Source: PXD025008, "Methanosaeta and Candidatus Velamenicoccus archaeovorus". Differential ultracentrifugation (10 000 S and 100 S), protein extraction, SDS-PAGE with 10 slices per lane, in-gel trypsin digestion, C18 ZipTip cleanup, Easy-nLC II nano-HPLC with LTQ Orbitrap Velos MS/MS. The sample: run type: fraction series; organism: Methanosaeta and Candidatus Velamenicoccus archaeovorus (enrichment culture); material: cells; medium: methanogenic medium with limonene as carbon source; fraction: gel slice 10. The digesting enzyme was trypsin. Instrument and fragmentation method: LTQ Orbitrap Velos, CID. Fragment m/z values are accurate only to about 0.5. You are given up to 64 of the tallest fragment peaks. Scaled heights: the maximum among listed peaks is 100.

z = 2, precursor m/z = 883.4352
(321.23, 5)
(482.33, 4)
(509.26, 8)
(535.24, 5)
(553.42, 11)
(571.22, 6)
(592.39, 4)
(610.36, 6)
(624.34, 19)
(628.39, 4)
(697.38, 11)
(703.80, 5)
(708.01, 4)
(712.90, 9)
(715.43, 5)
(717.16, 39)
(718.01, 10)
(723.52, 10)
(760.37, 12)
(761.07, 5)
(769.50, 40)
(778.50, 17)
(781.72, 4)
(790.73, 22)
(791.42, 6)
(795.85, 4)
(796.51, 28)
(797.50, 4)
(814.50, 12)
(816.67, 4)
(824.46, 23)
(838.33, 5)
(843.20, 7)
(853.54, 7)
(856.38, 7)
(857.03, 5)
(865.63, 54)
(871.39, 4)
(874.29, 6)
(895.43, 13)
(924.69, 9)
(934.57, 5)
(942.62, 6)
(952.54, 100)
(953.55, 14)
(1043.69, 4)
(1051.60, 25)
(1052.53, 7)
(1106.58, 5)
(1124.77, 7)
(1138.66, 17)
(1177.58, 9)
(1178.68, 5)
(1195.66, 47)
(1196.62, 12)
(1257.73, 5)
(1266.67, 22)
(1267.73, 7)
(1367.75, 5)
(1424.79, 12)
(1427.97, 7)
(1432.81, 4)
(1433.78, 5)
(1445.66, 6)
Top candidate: EVIGTAGSVGATVDGMSSK, probability 99%
Error: -0.3 ppm
Intensity explained: 67%
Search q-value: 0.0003
Order not shown by the fragments: E1-V2, G15-M16, S17-K19
Interpreted peaks: {"321.23": "y3", "482.33": "b5-H2O", "509.26": "y5", "553.42": "b6-H2O", "610.36": "b7-H2O", "624.34": "y6", "628.39": "b7", "697.38": "b8-H2O", "712.90": "y16^2+", "715.43": "b8", "723.52": "y7", "769.50": "y17^2+", "796.51": "b9-H2O", "814.50": "b9", "824.46": "y8", "853.54": "b10-H2O", "871.39": "b10", "895.43": "y9", "924.69": "b11-H2O", "934.57": "y10-H2O", "942.62": "b11", "952.54": "y10", "953.55": "y10 13C", "1043.69": "b12", "1051.60": "y11", "1052.53": "y11 13C", "1124.77": "b13-H2O", "1138.66": "y12", "1177.58": "y13-H2O", "1195.66": "y13", "1196.62": "y13 13C", "1257.73": "b14", "1266.67": "y14", "1267.73": "y14 13C", "1367.75": "y15", "1424.79": "y16", "1445.66": "b16"}